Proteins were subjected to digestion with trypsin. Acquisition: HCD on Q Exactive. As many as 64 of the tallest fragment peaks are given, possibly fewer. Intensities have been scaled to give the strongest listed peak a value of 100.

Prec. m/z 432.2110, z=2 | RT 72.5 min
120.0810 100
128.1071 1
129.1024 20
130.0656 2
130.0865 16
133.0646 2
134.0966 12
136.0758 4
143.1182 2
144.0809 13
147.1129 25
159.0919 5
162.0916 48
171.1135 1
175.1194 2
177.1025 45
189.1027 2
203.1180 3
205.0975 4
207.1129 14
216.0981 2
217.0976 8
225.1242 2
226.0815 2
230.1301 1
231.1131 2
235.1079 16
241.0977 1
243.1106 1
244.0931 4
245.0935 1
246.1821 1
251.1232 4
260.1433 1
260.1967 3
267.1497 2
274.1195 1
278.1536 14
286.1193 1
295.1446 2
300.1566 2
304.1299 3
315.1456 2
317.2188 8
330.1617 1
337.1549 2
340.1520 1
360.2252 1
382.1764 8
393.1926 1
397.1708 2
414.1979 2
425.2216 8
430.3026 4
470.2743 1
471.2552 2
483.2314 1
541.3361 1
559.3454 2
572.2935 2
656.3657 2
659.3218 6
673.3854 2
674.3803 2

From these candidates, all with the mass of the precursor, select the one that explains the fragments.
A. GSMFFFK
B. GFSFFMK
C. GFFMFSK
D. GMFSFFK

Option B. Matches among the b and y ions: 1 for A, 7 for B, 4 for C and 1 for D.

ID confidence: 99%
Fragment matches:
120.0810  imm. F
177.1025  a2
147.1129  y1
129.1024  y1-H2O
130.0865  y1-NH3
235.1079  int FS
207.1129  int FS-CO
278.1536  y2
382.1764  int FSF
425.2216  y3
217.0976  int FS-H2O
659.3218  y5
205.0975  b2
267.1497  int FF-CO
295.1446  int FF
572.2935  y4
260.1433  y2-H2O
274.1195  b3-H2O
330.1617  y5²⁺